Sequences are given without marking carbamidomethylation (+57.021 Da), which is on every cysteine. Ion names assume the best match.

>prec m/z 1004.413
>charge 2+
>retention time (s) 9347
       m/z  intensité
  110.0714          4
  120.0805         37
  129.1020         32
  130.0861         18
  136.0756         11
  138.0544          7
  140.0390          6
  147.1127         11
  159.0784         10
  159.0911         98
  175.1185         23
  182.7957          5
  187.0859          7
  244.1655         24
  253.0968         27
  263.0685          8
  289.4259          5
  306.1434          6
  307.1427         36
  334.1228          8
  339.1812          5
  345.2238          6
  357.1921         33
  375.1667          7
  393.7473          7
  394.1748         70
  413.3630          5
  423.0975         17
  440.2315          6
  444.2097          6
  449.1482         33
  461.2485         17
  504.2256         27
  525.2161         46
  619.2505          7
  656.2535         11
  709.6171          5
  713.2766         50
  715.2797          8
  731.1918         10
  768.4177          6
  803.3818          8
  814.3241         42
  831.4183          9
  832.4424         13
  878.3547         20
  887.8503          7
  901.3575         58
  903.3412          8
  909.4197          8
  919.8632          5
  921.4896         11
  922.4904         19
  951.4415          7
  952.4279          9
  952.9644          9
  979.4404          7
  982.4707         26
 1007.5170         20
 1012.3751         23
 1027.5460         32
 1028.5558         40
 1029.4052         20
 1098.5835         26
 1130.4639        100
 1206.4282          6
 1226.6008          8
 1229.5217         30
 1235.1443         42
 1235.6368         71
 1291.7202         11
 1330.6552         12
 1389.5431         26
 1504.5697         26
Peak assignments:
mz,ion
147.1127,y1
307.1427,y2
394.1748,y3
525.2161,y4
656.2535,y5
713.2766,y6
814.3241,y7
901.3575,y8
1029.4052,y9
1130.4639,y10
1229.5217,y11
1389.5431,y12
1504.5697,y13
357.1921,b3
504.2256,b4
619.2505,b5
878.3547,b7
129.1020,y1-H2O
130.0861,y1-NH3
1012.3751,y9-NH3
339.1812,b3-H2O
440.2315,b4-CH4SO
263.0685,M[Oxidation]D internal
334.1228,WM[Oxidation] internal
423.0975,M[Oxidation]DC internal
449.1482,WM[Oxidation]D internal
159.0911,Imm-W
First choice: GLWM[Oxidation]DCVTQSTGMMSCK [secure]
Calculated monoisotopic mass: 2006.8028 Da; Matched intensity: 56%

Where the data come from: Source species: Homo sapiens. Conditions of this sample: material: cell line; strain: OVCA433. The enzyme used for digestion was trypsin. Ions fragmented via HCD.